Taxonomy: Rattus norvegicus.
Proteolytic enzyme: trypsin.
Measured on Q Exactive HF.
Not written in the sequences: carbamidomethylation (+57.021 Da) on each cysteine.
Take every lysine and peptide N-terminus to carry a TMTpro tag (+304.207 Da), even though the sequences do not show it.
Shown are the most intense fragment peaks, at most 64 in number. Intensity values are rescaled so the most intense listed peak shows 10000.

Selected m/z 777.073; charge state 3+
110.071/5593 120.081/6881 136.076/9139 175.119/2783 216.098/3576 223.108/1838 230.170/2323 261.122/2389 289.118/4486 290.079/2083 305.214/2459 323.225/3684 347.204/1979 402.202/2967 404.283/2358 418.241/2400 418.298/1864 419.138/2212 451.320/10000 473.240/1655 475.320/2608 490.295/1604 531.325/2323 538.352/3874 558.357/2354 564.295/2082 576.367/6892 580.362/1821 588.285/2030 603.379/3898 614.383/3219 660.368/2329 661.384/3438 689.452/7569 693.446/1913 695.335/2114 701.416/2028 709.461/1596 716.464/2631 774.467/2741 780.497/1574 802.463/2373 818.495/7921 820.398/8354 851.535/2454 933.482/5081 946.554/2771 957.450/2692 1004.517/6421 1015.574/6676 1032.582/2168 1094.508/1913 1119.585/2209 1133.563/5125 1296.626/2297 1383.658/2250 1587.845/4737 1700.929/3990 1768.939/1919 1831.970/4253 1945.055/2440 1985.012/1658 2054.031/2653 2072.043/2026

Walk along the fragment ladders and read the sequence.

Precursor m/z 777.073 at 3+ works out to 2328.197 Da neutral mass.

The y ions, taken from the C-terminus, build up from water plus a proton (19.018):
y1 175.119: +156.101 = R
y3 347.204: +172.085 = a gap consistent with A + T
y4 418.241: +71.037 = A
y5 531.325: +113.084 = L/I
y6 660.368: +129.043 = E
y7 820.398: +160.030 = C(+57.02)
y8 933.482: +113.084 = L/I
y9 1004.517: +71.035 = A
y10 1133.563: +129.046 = E
y11 1296.626: +163.063 = Y
y12 1383.658: +87.032 = S
Whole peptide (MH+) minus the last y ion: 945.55 = residues not identified by this step

From the N-terminus, the b series, with one proton (1.007) as its origin:
b1 404.283: +403.276 = V with the terminal +304.21
b2 475.320: +71.037 = A
b3 576.367: +101.047 = T
b4 689.452: +113.085 = L/I
b5 818.495: +129.043 = E
b6 946.554: +128.059 = Q
b ion 2054.031: +1107.477 = residues not identified by this step
Between the last b ion and the whole peptide (MH+ - H2O): 257.16 = a gap consistent with R + T

b 2054.031 plus y 347.204 differs from the neutral mass plus two protons by 71.02 = A
b 2054.031 plus y 175.119 differs from the neutral mass plus two protons by 101.06 = T

Peptide match VATLEQSYEALCELAATR; calc. mass 2328.196 Da. The masses do not tell L from I, so that choice is not read from the ladders.

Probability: 99%
Fragment annotation: 136.076 Imm-Y, 175.119 y1, 216.098 internal QS, 290.079 internal CE, 305.214 cleaved tag, 347.204 y3, 404.283 b1, 418.241 y4, 475.320 b2, 531.325 y5, 558.357 b3-H2O, 576.367 b3, 660.368 y6, 689.452 b4, 818.495 b5, 820.398 y7, 933.482 y8, 946.554 b6, 1004.517 y9, 1015.574 b7-H2O, 1133.563 y10, 1296.626 y11, 1383.658 y12, 2054.031 b16